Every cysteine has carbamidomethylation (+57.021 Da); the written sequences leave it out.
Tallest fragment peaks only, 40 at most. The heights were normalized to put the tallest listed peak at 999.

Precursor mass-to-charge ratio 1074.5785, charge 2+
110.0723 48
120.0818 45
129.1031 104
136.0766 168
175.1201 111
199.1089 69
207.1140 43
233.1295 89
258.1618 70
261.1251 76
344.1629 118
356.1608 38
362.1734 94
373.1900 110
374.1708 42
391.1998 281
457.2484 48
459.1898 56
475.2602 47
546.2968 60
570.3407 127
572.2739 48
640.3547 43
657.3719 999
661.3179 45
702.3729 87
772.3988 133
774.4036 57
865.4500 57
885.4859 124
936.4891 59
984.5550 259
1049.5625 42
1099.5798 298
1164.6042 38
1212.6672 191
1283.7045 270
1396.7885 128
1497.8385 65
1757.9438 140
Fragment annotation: y1 +R = 175.1201; y5 = 570.3407; y6 +S = 657.3719; y7 +D = 772.3988; y8 +L = 885.4859; y9 +V = 984.5550; y10 +D = 1099.5798; y11 +I = 1212.6672; y12 +A = 1283.7045; y13 +L = 1396.7885; y14 +T = 1497.8385; y16 +PY = 1757.9438; b3 +KFD = 391.1998; b7 = 865.4500; b8 +A = 936.4891; b10 +ID = 1164.6042; b2-18 = 258.1618; b3-18 = 373.1900; b3-17 = 374.1708; internal-PY-28 = 233.1295; internal-PY = 261.1251; internal-PYT-18 = 344.1629; internal-PYT = 362.1734; internal-PYTL = 475.2602; internal-PYTLA = 546.2968; imm F = 120.0818; imm Y = 136.0766
Best match: KFDPYTLAIDVLDSPQAVR
Posterior probability: 0.99
Monoisotopic mass: 2147.1263 Da
Precursor error: +7.5 ppm
Matched intensity: 85%
Protein: Tyrosine 3-monooxygenase (TH, P07101)
Position in protein: 489-507
Protein's organism: Homo sapiens
Precursor neutral mass: 2147.142 Da
Stretches of unproven order: K1-D3, P4-Y5, P15-V18

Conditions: Organism of origin: Homo sapiens. The spectra were recorded with HCD fragmentation.